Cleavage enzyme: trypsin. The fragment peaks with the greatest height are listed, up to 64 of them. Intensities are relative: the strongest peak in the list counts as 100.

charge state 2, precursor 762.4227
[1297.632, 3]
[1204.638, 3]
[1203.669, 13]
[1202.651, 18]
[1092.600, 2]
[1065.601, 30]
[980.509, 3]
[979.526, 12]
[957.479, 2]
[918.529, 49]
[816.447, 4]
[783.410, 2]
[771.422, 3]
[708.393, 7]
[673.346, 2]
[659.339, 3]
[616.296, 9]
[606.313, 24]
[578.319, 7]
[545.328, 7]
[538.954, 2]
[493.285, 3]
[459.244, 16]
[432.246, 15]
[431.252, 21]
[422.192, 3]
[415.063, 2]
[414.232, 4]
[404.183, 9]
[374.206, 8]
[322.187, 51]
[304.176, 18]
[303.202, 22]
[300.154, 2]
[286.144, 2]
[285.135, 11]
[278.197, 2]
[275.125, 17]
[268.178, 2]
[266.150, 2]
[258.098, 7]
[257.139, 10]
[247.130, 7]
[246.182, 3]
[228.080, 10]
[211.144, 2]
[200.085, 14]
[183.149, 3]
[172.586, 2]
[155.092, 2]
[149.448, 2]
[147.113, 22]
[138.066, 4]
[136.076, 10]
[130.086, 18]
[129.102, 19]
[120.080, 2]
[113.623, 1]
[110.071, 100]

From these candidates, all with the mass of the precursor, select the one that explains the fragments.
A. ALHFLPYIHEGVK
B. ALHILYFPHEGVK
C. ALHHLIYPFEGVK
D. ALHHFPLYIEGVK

D; ALHHFPLYIEGVK. Number of matched b and y ions: 7 for A, 7 for B, 9 for C and 15 for D.

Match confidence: 0.99
Ion assignments: 110.071 = imm. H; 120.080 = imm. F; 129.102 = y1-H2O; 130.086 = y1-NH3; 136.076 = imm. Y; 147.113 = y1; 183.149 = internal PL-CO; 211.144 = internal PL; 246.182 = y2; 247.130 = internal HH-CO; 257.139 = internal HF-CO; 275.125 = internal HH; 285.135 = internal HF; 300.154 = internal IEG; 303.202 = y3; 304.176 = b3-H2O; 322.187 = b3; 374.206 = internal PLY; 414.232 = y4-H2O; 422.192 = internal HHF; 431.252 = a4; 432.246 = y4; 459.244 = b4; 545.328 = y5; 578.319 = a5; 606.313 = b5; 708.393 = y6; 816.447 = b7; 918.529 = y8; 979.526 = b8; 1065.601 = y9; 1092.600 = b9; 1202.651 = y10